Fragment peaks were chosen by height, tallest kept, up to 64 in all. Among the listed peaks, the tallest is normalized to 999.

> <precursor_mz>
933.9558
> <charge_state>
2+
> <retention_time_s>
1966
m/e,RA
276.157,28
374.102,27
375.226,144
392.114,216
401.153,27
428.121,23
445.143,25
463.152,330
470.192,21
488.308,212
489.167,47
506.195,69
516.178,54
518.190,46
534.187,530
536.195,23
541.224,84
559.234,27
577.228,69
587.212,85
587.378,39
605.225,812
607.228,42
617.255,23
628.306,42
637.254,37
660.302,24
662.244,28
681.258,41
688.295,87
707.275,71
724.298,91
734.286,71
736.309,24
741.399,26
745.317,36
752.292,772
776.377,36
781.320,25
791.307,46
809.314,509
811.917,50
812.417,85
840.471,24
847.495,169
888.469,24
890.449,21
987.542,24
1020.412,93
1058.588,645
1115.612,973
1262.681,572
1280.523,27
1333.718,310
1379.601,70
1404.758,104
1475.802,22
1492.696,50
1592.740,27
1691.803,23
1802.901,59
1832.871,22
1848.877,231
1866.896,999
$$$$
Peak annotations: 276.157 = y(2), 375.226 = y(3), 488.308 = y(4), 587.378 = y(5), 847.495 = y(7), 1058.588 = y(9), 1115.612 = y(10), 1262.681 = y(11), 1333.718 = y(12), 1404.758 = y(13), 1475.802 = y(14), 811.917 = y(15)++, 392.114 = b(3), 463.152 = b(4), 534.187 = b(5), 605.225 = b(6), 752.292 = b(7), 809.314 = b(8), 1020.412 = b(10), 1280.523 = b(12), 1379.601 = b(13), 1492.696 = b(14), 374.102 = b(3)-H2O, 445.143 = b(4)-H2O, 470.192 = b(5)-CH4SO, 516.178 = b(5)-H2O, 541.224 = b(6)-CH4SO, 587.212 = b(6)-H2O, 688.295 = b(7)-CH4SO, 734.286 = b(7)-H2O, 745.317 = b(8)-CH4SO, 791.307 = b(8)-H2O, 506.195 = a(5), 577.228 = a(6), 724.298 = a(7), 781.320 = a(8), 1866.896 = precursor, 812.417 = y(15)++ iso1
Best candidate: DEM(ox)AAAFGPNPYVIVEK (0.99)
Modified residues: oxidation on M3 | Molecular formula: C84H127N19O27S | Calculated monoisotopic mass: 1865.8870 Da | Precursor error: +5.4 ppm | Matched intensity: 89% | Cleavages seen: 12 of 16 | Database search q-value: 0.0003 | Observed mass: 1865.897 Da

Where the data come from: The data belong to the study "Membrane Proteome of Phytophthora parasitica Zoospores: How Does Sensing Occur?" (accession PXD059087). The sample is from Phytophthora nicotianae. Flagella and cell bodies separated, membrane proteins enriched (Mem-PER kit), SDS-PAGE gel bands trypsin-digested, C18 desalted; nanoElute C18 Aurora column, timsTOF Pro, positive DDA-PASEF, PEAKS label-free quantification. The sample: material: zoospore cell body membrane fraction; time: zoospore stage; medium: V8 liquid medium, then 2% water agar for 7 days, zoospores released in water; extract: membrane-enriched (Mem-PER), SDS-PAGE gel band in-gel tryptic digest. Proteins were subjected to digestion with trypsin. The instrument was timsTOF Pro.